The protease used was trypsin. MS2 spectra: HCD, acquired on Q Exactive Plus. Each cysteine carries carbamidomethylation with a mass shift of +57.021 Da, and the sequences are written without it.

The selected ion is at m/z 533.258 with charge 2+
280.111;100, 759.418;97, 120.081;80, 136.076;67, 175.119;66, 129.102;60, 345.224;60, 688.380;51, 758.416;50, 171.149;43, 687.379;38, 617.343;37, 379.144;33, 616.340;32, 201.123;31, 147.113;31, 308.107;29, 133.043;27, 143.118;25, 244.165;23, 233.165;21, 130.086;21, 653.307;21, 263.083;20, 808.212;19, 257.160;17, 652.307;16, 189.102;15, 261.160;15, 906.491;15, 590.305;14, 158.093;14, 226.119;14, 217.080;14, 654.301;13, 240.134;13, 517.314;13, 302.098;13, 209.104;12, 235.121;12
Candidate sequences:
1) CFAAGVDGLR | almost certain, 99%
PTMs: only the fixed ones
Formula: C45H72N14O14S
Monoisotopic mass: 1064.5073 Da
Bonds covered: 5 of 9
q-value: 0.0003
Observed mass: 1064.501 Da
Peaks accounted for:
mz,ion
120.081,immonium F
133.043,a1
158.093,y1-NH3
175.119,y1
280.111,a2
308.107,b2
345.224,y3
379.144,b3
616.340,y6
687.379,y7
758.416,y8